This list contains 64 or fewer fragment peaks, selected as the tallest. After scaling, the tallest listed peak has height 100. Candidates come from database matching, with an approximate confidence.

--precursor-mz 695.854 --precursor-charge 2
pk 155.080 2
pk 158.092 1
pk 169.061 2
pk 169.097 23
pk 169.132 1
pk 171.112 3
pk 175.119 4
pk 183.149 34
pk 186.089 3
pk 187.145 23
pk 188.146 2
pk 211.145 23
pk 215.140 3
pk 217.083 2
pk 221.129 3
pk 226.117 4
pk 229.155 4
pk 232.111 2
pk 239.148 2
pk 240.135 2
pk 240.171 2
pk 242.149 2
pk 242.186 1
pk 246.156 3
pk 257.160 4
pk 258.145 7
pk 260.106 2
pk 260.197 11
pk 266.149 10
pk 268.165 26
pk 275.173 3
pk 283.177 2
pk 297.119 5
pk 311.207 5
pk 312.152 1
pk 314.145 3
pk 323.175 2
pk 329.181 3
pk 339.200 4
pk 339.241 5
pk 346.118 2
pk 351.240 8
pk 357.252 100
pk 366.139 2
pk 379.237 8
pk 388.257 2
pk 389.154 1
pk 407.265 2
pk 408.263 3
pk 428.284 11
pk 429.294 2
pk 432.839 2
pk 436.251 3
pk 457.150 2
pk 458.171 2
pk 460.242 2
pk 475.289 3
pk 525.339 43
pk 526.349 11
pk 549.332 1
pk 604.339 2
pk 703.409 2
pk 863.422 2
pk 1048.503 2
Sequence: TLQGQC[Carbamidomethyl]VESIQK
Estimated confidence: 0.90
Elemental formula: C57H99N17O21S
Calculated mass: 1389.6922 Da
Matched intensity: 12%
Taxon: Homo sapiens
Precursor neutral mass: 1389.693 Da
Peaks accounted for: a2 (187.15), a2 isotope (188.15), b2 (215.14), y2-H2O (257.16), y2-NH3 (258.15), y2 (275.17), y3 (388.26), y4 (475.29), y5 (604.34), y6 (703.41), y7 (863.42), y9 (1048.50)

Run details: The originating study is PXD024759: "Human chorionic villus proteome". Species sampled: Homo sapiens. Sample conditions: material: chorionic villus. enzyme=trypsin. Instrument = Q Exactive.